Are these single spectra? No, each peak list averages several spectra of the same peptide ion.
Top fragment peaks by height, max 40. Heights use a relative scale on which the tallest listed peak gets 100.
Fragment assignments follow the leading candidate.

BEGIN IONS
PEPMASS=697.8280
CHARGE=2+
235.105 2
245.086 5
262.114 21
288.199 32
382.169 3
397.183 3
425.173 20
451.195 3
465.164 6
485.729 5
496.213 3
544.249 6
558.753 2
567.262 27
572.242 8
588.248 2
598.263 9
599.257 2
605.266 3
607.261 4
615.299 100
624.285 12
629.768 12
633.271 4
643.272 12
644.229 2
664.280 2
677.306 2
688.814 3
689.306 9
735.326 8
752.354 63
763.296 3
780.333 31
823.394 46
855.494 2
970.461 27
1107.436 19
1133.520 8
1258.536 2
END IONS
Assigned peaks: 615.299: y5, 752.354: y6, 823.394: y7, 288.199: y2, 780.333: b6, 567.262: y9++, 970.461: y8, 262.114: b2, 425.173: b3, 1107.436: b9, 624.285: y10++, 643.272: b5, 689.306: prec-NH3++, 1133.520: y9, 735.326: y6-NH3, 572.242: b4, 465.164: internal-HPDD, 544.249: a4, 485.729: y8++, 245.086: b2-NH3, 382.169: internal-YFA, 496.213: internal-NYFA, 763.296: b6-NH3, 688.814: prec-H2O++, 397.183: a3, 558.753: y9-NH3++
First choice: FNYFAHPDDLR 99%
Modifications: none
Molecular formula: C65H87N17O18
Theoretical neutral mass: 1393.6415 Da
Intensity explained: 90%
Backbone bonds with an ion: 7 of 10

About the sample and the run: Species sampled: Zea mays. Tandem mass spectra were obtained by CID.